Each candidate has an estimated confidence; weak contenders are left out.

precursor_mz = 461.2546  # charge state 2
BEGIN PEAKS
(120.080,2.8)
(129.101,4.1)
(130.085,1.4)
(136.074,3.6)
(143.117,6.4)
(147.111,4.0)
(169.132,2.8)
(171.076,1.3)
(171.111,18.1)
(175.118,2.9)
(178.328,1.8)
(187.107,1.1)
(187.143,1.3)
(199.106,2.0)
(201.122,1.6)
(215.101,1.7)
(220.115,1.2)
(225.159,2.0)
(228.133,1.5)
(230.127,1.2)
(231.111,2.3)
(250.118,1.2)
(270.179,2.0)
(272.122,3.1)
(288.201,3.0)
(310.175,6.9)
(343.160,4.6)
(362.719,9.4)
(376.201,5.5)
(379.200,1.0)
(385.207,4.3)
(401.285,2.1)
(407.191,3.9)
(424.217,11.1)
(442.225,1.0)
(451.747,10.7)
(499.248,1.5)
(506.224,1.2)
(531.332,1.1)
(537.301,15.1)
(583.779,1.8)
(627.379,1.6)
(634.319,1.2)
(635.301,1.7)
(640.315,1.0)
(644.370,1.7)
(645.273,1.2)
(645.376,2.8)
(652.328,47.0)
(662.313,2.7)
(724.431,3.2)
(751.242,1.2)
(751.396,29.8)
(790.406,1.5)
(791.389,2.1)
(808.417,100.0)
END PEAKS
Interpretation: LGVDINYK
Estimated probability: 99%
Modified residues: none | Chemical formula: C42H68N10O13 | Calculated mass: 920.4967 Da | Mass error: -2.3 ppm | Neutral mass: 920.495 Da
Annotation:
BEGIN PEAKS
(120.080,2.8) "unknown"
(129.101,4.1) "y1-H2O"
(130.085,1.4) "y1-NH3"
(136.074,3.6) "immonium Y"
(143.117,6.4) "a2"
(147.111,4.0) "y1"
(169.132,2.8) "unknown"
(171.076,1.3) "unknown"
(171.111,18.1) "b2"
(175.118,2.9) "unknown"
(178.328,1.8) "unknown"
(187.107,1.1) "int. VD-CO"
(187.143,1.3) "unknown"
(199.106,2.0) "unknown"
(201.122,1.6) "unknown"
(215.101,1.7) "int. VD"
(220.115,1.2) "unknown"
(225.159,2.0) "unknown"
(228.133,1.5) "int. IN"
(230.127,1.2) "unknown"
(231.111,2.3) "unknown"
(250.118,1.2) "unknown"
(270.179,2.0) "b3"
(272.122,3.1) "int. GVD"
(288.201,3.0) "unknown"
(310.175,6.9) "y2"
(343.160,4.6) "int. DIN"
(362.719,9.4) "unknown"
(376.201,5.5) "y6²⁺"
(379.200,1.0) "unknown"
(385.207,4.3) "b4"
(401.285,2.1) "unknown"
(407.191,3.9) "y3-NH3"
(424.217,11.1) "y3"
(442.225,1.0) "int. VDIN"
(451.747,10.7) "unknown"
(499.248,1.5) "unknown"
(506.224,1.2) "int. DINY"
(531.332,1.1) "unknown"
(537.301,15.1) "y4"
(583.779,1.8) "unknown"
(627.379,1.6) "unknown"
(634.319,1.2) "y5-H2O"
(635.301,1.7) "y5-NH3"
(640.315,1.0) "unknown"
(644.370,1.7) "unknown"
(645.273,1.2) "unknown"
(645.376,2.8) "unknown"
(652.328,47.0) "y5"
(662.313,2.7) "unknown"
(724.431,3.2) "unknown"
(751.242,1.2) "unknown"
(751.396,29.8) "y6"
(790.406,1.5) "y7-H2O"
(791.389,2.1) "y7-NH3"
(808.417,100.0) "y7"
END PEAKS

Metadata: The study's record names Yarrowia lipolytica and Rhodotorula toruloides. Experimental condition: strain: IFO0880; material: cells; method: label-free data-dependent acquisition, Orbitrap Fusion Lumos. Cleaved with trypsin. Precursor fragmentation: HCD.